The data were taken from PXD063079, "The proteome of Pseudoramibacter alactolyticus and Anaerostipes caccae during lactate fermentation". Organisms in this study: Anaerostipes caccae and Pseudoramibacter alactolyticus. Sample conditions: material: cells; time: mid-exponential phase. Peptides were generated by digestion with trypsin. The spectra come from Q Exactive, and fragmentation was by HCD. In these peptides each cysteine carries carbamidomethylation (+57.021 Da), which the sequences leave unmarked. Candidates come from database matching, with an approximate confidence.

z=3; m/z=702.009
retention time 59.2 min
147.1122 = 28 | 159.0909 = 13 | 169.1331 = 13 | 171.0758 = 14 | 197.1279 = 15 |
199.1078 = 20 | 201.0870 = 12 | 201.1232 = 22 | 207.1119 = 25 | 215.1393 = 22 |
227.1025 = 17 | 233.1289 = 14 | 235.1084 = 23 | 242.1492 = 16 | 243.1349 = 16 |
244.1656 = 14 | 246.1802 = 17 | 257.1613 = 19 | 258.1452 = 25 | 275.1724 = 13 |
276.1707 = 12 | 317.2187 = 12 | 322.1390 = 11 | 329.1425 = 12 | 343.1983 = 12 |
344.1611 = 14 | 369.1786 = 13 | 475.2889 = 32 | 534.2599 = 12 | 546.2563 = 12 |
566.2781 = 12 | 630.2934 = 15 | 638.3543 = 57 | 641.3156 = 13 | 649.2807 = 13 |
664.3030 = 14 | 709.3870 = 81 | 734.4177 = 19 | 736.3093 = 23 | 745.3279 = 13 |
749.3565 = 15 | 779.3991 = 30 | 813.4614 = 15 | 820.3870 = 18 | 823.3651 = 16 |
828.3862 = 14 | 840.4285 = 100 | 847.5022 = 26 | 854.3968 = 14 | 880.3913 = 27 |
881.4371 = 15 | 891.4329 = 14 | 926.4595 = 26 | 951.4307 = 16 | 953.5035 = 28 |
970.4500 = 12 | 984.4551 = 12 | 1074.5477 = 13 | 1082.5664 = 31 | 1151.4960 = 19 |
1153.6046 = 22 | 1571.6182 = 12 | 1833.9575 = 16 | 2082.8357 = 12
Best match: YASAEVMAGAAEIMAYGTAVK (near certain, 99%)
Share of listed intensity explained: 50%
Bonds covered: 14 of 20
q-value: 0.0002
Protein match: UPF0145 protein ANACAC_00028 (ANACAC_00028, B0M901)
Protein positions: 81-101
Taxon: Anaerostipes caccae
Residues whose order the peaks leave open: Y1-A2, A4-A8, G17-T18
Fragment matches:
147.1122 = 28 <y1> | 159.0909 = 13 <?> | 169.1331 = 13 <?> | 171.0758 = 14 <?> | 197.1279 = 15 <?> |
199.1078 = 20 <?> | 201.0870 = 12 <int AE> | 201.1232 = 22 <y4-NH3²⁺> | 207.1119 = 25 <a2> | 215.1393 = 22 <int EI-CO> |
227.1025 = 17 <?> | 233.1289 = 14 <?> | 235.1084 = 23 <b2> | 242.1492 = 16 <?> | 243.1349 = 16 <int EI> |
244.1656 = 14 <?> | 246.1802 = 17 <y2> | 257.1613 = 19 <?> | 258.1452 = 25 <?> | 275.1724 = 13 <?> |
276.1707 = 12 <?> | 317.2187 = 12 <y3> | 322.1390 = 11 <b3> | 329.1425 = 12 <?> | 343.1983 = 12 <?> |
344.1611 = 14 <?> | 369.1786 = 13 <?> | 475.2889 = 32 <y5> | 534.2599 = 12 <?> | 546.2563 = 12 <?> |
566.2781 = 12 <?> | 630.2934 = 15 <?> | 638.3543 = 57 <y6> | 641.3156 = 13 <?> | 649.2807 = 13 <?> |
664.3030 = 14 <?> | 709.3870 = 81 <y7> | 734.4177 = 19 <?> | 736.3093 = 23 <?> | 745.3279 = 13 <?> |
749.3565 = 15 <?> | 779.3991 = 30 <?> | 813.4614 = 15 <?> | 820.3870 = 18 <?> | 823.3651 = 16 <b8> |
828.3862 = 14 <?> | 840.4285 = 100 <y8> | 847.5022 = 26 <?> | 854.3968 = 14 <?> | 880.3913 = 27 <b9> |
881.4371 = 15 <?> | 891.4329 = 14 <?> | 926.4595 = 26 <y19-H2O²⁺> | 951.4307 = 16 <b10> | 953.5035 = 28 <y9> |
970.4500 = 12 <?> | 984.4551 = 12 <?> | 1074.5477 = 13 <?> | 1082.5664 = 31 <y10> | 1151.4960 = 19 <b12> |
1153.6046 = 22 <y11> | 1571.6182 = 12 <?> | 1833.9575 = 16 <?> | 2082.8357 = 12 <?>